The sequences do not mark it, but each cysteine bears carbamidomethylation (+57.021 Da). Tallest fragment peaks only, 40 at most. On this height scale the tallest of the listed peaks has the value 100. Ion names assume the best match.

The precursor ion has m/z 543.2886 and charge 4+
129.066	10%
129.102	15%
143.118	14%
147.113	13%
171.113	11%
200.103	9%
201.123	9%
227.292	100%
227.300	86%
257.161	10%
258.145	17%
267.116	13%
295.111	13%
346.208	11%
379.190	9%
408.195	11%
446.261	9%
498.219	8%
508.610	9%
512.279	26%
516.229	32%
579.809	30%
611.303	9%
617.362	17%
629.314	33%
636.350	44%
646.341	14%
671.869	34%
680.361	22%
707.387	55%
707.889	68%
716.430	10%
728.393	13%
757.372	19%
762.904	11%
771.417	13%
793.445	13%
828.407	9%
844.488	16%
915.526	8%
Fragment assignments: y1 at 147.113 | y3 at 346.208 | y10(2+) at 579.809 | y11(2+) at 636.350 | y12(2+) at 671.869 | y13(2+) at 707.387 | y14(2+) at 771.417 | b2 at 258.145 | b4 at 516.229 | b5 at 629.314 | b6 at 757.372 | b6(2+) at 379.190 | b7 at 828.407 | y1-H2O at 129.102 | y2-H2O at 257.161 | y14-NH3(2+) at 762.904 | b4-H2O at 498.219 | b5-H2O at 611.303 | y13(2+)+i at 707.889
Ranking: {"KEEELQAALARLDDEIAQK": 0.99}
PTMs: none
Cleavages seen: 9 of 18
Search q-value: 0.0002
From protein: Myosin-11 (MYH11, P35749)
Location: 1088-1106
Protein's organism: Homo sapiens
Neutral mass: 2169.125 Da
Order not fixed by the main ion series: K1-E2, A10-I16, A17-Q18
Looks chimeric with: GLAGAVSELLR (2+), giving b2 at 171.113 | y5 at 617.362 | y6 at 716.430 | y8 at 844.488 | y9 at 915.526

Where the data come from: organism=Homo sapiens. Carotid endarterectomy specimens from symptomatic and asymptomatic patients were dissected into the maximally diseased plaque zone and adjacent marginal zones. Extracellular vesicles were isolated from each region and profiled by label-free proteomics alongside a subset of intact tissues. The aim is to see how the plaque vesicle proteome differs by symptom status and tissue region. Cleaved with trypsin. MS2 spectra: HCD, acquired on Orbitrap Exploris 480.